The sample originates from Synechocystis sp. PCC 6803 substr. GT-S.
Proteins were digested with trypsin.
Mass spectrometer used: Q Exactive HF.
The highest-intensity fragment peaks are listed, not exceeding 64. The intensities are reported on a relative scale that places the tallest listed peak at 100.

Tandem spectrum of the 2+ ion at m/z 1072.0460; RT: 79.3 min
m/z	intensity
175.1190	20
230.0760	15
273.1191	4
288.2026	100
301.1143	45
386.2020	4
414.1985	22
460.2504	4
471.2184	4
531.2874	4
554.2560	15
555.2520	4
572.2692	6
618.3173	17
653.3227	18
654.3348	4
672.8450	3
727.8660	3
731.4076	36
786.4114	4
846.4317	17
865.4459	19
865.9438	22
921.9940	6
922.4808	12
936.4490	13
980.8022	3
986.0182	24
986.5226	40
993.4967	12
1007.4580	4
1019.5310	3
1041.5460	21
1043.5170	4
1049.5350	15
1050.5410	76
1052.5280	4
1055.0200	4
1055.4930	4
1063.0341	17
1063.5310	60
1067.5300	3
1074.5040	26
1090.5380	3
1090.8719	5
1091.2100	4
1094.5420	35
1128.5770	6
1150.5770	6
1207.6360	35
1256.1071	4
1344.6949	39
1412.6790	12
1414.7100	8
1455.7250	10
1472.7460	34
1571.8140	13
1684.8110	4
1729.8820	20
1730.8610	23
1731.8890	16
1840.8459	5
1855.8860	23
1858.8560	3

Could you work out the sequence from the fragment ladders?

The neutral mass calculated from the precursor m/z 1072.0460 and charge 2+ is 2142.077 Da.

y series, reading in from the C-terminus, initial value water plus a proton (19.018):
y1 175.1190: +156.1012 = R
y2 288.2026: +113.0836 = L/I
y4 460.2504: +172.0478 = a gap consistent with D + G
y5 531.2874: +71.0370 = A
y6 618.3173: +87.0299 = S
y7 731.4076: +113.0903 = L/I
y8 846.4317: +115.0241 = D
y9 993.4967: +147.0650 = F
y10 1094.5420: +101.0453 = T
y11 1207.6360: +113.0940 = L/I
y12 1344.6949: +137.0589 = H
y13 1472.7460: +128.0511 = Q
y14 1571.8140: +99.0680 = V
y16 1729.8820: +158.0680 = a gap consistent with A + S, or G + T
How far from the last y ion to MH+? 413.20 = residues left unassigned

b series read N-terminus first; origin at a proton (1.007):
b2 230.0760: +229.0687 = a gap consistent with D + N
b3 301.1143: +71.0383 = A
b4 414.1985: +113.0842 = L/I
b5 471.2184: +57.0199 = G
b6 572.2692: +101.0508 = T
b? 936.4490: +364.1798 = residues left unassigned
b? 1049.5350: +113.0860 = L/I
b? 1150.5770: +101.0420 = T
b? 1412.6790: +262.1020 = a gap consistent with D + F
b? 1855.8860: +443.2070 = residues left unassigned
Remainder from the last b ion to MH+ minus water: 269.19 = a gap consistent with L/I + R

These singly charged ions give only part of the sequence: {229.0687}ALGTVQHLTFDLSA{172.0478}LR. Read L as L or I.

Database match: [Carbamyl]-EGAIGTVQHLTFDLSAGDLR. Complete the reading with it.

229.0687 Da is [Carbamyl]-EG, whose residues add up to 229.070.
172.0478 Da is GD, whose residues add up to 172.048.
Calculated mass 2142.071 Da; observed 2142.077 Da.

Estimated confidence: 90%
Ions assigned: 175.1190 y1 | 288.2026 y2 | 460.2504 y4 | 531.2874 y5 | 618.3173 y6 | 731.4076 y7 | 846.4317 y8 | 993.4967 y9 | 1094.5420 y10 | 1207.6360 y11 | 1344.6949 y12 | 672.8450 y12^2 | 1472.7460 y13 | 1571.8140 y14 | 786.4114 y14^2 | 1729.8820 y16 | 865.4459 y16^2 | 921.9940 y17^2 | 986.0182 y19^2 | 230.0760 b2 | 301.1143 b3 | 414.1985 b4 | 471.2184 b5 | 572.2692 b6 | 936.4490 b9 | 1049.5350 b10 | 1150.5770 b11 | 1412.6790 b13 | 1855.8860 b18 | 386.2020 y3-NH3 | 1455.7250 y13-NH3 | 727.8660 y13-H2O^2 | 554.2560 b6-H2O | 653.3227 b7-H2O | 273.1191 a3 | 1063.0341 precursor-H2O^2 | 1063.5310 precursor-NH3^2 | 865.9438 y16^2 iso1 | 986.5226 y19^2 iso1